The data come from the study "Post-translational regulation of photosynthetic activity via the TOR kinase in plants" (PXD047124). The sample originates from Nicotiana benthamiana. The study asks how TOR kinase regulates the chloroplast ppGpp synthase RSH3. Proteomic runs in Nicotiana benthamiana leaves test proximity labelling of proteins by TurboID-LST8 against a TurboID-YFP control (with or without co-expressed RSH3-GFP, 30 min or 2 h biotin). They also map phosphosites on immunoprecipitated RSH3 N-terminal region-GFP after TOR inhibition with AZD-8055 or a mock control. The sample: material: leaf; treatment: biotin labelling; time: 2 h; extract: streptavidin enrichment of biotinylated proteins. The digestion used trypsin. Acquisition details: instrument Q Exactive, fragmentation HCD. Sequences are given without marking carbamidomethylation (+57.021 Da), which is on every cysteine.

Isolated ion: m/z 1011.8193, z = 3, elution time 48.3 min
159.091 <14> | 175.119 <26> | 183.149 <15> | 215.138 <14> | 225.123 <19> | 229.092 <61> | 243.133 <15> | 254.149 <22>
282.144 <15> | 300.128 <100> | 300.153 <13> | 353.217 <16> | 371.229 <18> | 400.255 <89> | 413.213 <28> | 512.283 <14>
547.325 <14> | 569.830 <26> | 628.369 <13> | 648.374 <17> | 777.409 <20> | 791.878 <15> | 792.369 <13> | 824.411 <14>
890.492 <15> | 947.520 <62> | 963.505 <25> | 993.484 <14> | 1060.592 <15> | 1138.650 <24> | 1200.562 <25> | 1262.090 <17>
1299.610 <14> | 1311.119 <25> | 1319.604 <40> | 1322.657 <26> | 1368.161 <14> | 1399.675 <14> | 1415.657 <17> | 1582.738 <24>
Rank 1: NNAIVCNIGHFDNEIDM[Oxidation]LGLETFPGVK
How sure: 0.90
Modified residues: oxidation on M17
Molecular formula: C132H205N35O43S2
Precursor error: -0.4 ppm
Cleavages seen: 12 of 26
Neutral mass: 3032.436 Da
Identified fragments: 215.14 (int EI-CO); 225.12 (int EI-H2O); 229.09 (b2); 243.13 (int EI); 254.15 (int PGV); 282.14 (int GLE-H2O); 300.13 (b3); 300.15 (int GLE); 400.26 (y4); 413.21 (b4); 512.28 (b5); 547.33 (y5); 648.37 (y6); 777.41 (y7); 890.49 (y8); 947.52 (y9); 1060.59 (y10); 1311.12 (y23++); 1322.66 (y12)